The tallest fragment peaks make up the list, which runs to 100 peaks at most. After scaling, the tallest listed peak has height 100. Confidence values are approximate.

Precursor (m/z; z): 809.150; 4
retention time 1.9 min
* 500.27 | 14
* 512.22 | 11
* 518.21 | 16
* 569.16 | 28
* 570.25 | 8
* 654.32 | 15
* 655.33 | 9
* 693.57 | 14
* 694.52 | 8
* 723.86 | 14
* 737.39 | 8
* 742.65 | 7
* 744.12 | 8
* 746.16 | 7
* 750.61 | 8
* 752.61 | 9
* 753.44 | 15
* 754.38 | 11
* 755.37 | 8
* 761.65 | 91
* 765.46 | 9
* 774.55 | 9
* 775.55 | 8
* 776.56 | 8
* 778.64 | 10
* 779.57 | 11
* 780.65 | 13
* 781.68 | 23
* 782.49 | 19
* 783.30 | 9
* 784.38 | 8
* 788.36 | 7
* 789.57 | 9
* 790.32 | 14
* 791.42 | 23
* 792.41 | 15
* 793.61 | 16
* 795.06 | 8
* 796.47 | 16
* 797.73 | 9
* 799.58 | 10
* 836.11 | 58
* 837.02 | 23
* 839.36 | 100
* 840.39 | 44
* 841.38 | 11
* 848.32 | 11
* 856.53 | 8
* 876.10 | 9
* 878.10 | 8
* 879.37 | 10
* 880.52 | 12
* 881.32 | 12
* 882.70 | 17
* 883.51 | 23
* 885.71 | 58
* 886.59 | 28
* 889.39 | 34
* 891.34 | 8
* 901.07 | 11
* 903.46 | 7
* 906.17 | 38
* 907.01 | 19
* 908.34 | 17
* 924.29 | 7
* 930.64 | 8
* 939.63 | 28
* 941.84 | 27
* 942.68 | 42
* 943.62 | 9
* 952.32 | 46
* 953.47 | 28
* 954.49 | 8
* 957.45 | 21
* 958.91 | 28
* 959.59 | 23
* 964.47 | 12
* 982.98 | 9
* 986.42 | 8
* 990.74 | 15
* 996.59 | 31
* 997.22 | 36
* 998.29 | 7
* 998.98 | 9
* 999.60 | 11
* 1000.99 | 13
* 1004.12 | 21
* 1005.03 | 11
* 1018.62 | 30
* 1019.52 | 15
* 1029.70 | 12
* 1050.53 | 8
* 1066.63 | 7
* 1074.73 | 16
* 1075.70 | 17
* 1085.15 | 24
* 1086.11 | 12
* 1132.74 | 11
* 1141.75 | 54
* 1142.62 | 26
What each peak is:
y4: 512.22
y5 +G: 569.16
y8 +GNV: 839.36
y9 +I: 952.32
y18 2+: 1004.12
y25 3+: 906.17
y28 3+ +ASL: 996.59
b5: 518.21
b20 2+: 1085.15
b21 2+ +L: 1141.75
y5 M+1: 570.25
y8 M+1: 840.39
y9 M+1: 953.47
Match: FVASLPALIDSIEQDGHTC[+57.0215]NLIGNVGFMSK (very high)
Modified residues: carbamidomethylation on C19 | Calculated monoisotopic mass: 3232.5897 Da | Intensity explained: 25% | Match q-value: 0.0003 | Residues whose order the peaks leave open: F1-V2, A3-L5, P6-I12, E13-N20, G23-V25, F27-K30

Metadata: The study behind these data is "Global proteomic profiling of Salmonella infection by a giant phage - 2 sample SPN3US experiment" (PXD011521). The protein sample was treated with trypsin for digestion. MS/MS acquired on LTQ Orbitrap Velos. MS2 resolution: low (0.5 m/z tolerance).